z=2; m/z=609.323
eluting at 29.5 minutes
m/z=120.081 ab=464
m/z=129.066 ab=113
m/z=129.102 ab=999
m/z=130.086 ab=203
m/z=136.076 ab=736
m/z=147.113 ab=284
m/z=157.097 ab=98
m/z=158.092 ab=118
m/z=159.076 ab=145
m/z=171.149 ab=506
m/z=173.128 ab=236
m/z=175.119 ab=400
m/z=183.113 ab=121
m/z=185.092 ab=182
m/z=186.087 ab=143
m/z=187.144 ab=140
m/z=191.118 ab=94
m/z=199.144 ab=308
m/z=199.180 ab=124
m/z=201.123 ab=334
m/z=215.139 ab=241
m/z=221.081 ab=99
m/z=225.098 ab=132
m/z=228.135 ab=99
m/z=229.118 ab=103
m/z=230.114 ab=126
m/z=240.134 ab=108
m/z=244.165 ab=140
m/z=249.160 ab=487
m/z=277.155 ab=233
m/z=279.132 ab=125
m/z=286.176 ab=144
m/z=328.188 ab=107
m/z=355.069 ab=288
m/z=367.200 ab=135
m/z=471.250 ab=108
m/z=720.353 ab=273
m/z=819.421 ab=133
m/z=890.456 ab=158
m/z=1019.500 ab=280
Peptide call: VVEAVSEELSR (confidence 0.99)
Modifications: none
Matched intensity: 25%
Taxon: Mus musculus
Order not shown by the fragments: S6-S10
Peak labels:
175.12: y(1)
720.35: y(6)
819.42: y(7)
890.46: y(8)
1019.50: y(9)
199.14: b(2)
328.19: b(3)
158.09: y(1)-NH3
171.15: a(2)

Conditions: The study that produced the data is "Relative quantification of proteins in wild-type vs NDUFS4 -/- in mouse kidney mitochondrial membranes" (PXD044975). Taxon: Mus musculus. Sample conditions: material: kidney mitochondrial membranes; genotype: wild type; health: healthy; time: age 4-5 weeks. enzyme=trypsin. Fragment spectra were generated by HCD and measured on Q Exactive HF.